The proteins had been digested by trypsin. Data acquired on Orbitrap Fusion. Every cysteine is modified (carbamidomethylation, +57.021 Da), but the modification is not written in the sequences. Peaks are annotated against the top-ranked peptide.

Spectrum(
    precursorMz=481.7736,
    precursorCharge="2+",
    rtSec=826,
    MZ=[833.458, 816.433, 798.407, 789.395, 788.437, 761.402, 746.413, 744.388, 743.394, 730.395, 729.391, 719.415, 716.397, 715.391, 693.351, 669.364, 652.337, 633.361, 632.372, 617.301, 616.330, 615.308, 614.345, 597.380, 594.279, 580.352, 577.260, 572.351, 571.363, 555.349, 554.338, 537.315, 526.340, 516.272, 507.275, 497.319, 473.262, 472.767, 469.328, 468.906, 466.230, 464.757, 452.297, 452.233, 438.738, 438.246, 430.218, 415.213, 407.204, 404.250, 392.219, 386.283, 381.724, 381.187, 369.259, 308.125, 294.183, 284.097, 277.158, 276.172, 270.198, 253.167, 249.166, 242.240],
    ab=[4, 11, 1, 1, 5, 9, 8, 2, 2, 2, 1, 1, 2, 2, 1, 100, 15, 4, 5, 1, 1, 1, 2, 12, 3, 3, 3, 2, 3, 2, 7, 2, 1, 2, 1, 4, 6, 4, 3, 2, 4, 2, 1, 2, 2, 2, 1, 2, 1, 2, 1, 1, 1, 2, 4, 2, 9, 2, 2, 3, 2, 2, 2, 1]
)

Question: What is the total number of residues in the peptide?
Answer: Residues: 8.

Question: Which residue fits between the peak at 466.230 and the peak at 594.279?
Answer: The gap is 128.049, which matches glutamine (Q), residue mass 128.059.

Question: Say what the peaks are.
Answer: 249.17: b_4++ | 253.17: b_2-NH3 | 270.20: b_2 | 276.17: y_2-H2O | 277.16: y_2-NH3 | 294.18: y_2 | 369.26: b_3 | 466.23: y_4 | 472.77: precursor-H2O++ | 473.26: precursor-NH3++ | 497.32: b_4 | 537.32: b_5-NH3 | 554.34: b_5 | 577.26: y_5-NH3 | 594.28: y_5 | 652.34: b_6-NH3 | 669.36: b_6 | 693.35: y_6 | 788.44: y_7-H2O | 816.43: b_7

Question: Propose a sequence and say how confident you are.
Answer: RIVQGDFK, near certain

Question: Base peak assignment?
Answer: The signal at m/z 669.364 corresponds to b_6, namely the first 6 residues (RIVQGD), charge 1+.